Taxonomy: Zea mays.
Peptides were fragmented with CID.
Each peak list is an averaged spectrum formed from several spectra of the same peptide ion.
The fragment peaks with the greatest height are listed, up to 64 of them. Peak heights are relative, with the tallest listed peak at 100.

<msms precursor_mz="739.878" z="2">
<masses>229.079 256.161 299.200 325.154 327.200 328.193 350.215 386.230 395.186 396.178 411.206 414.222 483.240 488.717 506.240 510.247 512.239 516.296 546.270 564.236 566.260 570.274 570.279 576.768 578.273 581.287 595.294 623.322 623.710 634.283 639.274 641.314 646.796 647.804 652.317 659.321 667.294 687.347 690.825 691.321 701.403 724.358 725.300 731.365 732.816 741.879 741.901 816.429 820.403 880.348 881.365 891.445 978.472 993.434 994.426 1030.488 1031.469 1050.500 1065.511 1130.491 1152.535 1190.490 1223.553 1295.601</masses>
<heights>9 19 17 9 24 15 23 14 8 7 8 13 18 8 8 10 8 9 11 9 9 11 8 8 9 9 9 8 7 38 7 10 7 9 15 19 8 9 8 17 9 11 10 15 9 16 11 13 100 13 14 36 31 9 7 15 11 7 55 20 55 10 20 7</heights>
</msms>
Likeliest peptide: AIAASSSAPAAAAYEK
Confidence: secure
PTMs: none
Elemental formula: C64H103N17O23
Calculated monoisotopic mass: 1477.7413 Da
Matched peaks: 256.161 b3; 299.200 a4; 327.200 b4; 386.230 a5; 414.222 b5; 483.240 b6-H2O; 510.247 y4; 570.279 b7-H2O; 576.768 y12 2+; 581.287 y5; 641.314 b8-H2O; 647.804 y14 2+; 652.317 y6; 659.321 b8; 731.365 precursor-NH3 2+; 820.403 y8; 891.445 y9; 978.472 y10; 1065.511 y11; 1152.535 y12; 1223.553 y13